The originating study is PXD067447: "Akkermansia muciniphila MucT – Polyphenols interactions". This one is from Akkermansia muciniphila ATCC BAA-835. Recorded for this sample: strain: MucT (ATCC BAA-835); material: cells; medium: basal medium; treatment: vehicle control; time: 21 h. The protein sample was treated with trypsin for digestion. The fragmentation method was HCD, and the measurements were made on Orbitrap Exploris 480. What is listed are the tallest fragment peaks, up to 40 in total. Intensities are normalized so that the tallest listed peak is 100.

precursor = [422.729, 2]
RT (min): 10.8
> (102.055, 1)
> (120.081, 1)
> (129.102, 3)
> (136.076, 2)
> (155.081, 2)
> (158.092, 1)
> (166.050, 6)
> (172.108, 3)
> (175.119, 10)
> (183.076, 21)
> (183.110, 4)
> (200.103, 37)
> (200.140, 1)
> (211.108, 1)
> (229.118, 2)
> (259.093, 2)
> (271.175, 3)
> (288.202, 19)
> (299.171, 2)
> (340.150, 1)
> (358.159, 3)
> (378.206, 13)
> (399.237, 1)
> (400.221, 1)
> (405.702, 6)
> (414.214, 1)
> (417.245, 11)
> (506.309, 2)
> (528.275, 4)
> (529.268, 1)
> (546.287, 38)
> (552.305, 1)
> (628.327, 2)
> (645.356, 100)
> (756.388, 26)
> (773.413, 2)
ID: AQVEEIR
Confidence: 99%
Modifications: none; Share of listed intensity explained: 91%; Backbone bonds with an ion: 6 of 6; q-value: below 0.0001; Protein: Tetratricopeptide repeat protein (Amuc_1443, B2UKZ2); Position in protein: 294-300; Species: Akkermansia muciniphila; Neutral mass: 843.443 Da; Order not shown by the fragments: none
Labelled peaks:
102.055 imm. E
158.092 y1-NH3
172.108 a2
175.119 y1
183.076 b2-NH3
200.103 b2
211.108 int(VE-H2O)
229.118 int(VE)
259.093 int(EE)
271.175 a3
288.202 y2
299.171 b3
340.150 int(VEE-H2O)
358.159 int(VEE)
378.206 y6-H2O^2
399.237 y3-H2O
400.221 y3-NH3
414.214 p-NH3^2
417.245 y3
528.275 y4-H2O
546.287 y4
628.327 y5-NH3
645.356 y5
756.388 y6-NH3
773.413 y6